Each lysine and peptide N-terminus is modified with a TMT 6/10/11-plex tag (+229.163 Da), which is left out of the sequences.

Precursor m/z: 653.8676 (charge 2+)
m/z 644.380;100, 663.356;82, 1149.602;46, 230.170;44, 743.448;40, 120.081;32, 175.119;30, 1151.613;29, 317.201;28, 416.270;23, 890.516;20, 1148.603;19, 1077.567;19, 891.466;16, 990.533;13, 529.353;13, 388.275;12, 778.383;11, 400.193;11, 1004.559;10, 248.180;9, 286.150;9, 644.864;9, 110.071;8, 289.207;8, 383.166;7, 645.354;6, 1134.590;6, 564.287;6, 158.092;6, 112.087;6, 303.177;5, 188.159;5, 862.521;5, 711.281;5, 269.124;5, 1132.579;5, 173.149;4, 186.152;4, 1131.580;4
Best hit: SVIDVFNQR
Conf.: 0.99
Mods: only the fixed ones | Formula: C55[13C]4H96N15[15N]O17 | Intensity explained: 75% | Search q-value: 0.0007 | Protein: Cytoplasmic dynein 2 heavy chain 1 (DYNC2H1, Q8NCM8) | Order not fixed by the main ion series: none
Ions assigned: 175.119: y1, 303.177: y2, 564.287: y4, 663.356: y5, 778.383: y6, 891.466: y7, 990.533: y8, 317.201: b1, 416.270: b2, 529.353: b3, 644.380: b4, 743.448: b5, 890.516: b6, 1004.559: b7, 158.092: y1-NH3, 286.150: y2-NH3, 400.193: y3-NH3, 289.207: a1, 388.275: a2, 862.521: a6, 644.864: prec-H2O 2+, 645.354: prec-NH3 2+, 112.087: imm. R-NH3, 120.081: imm. F, 230.170: intact tag

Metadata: Sample organism: Homo sapiens. MHC-I peptide immunoprecipitation from melanoma cell lines treated with MEK inhibitors (binimetinib or trametinib), multiplexed quantitative LC-MS/MS on Orbitrap Q Exactive HF-X or Orbitrap Exploris 480. Sample details: strain: SK-MEL-28; material: melanoma cells. enzyme=trypsin. Instrument = Orbitrap Exploris 480; fragmentation = HCD.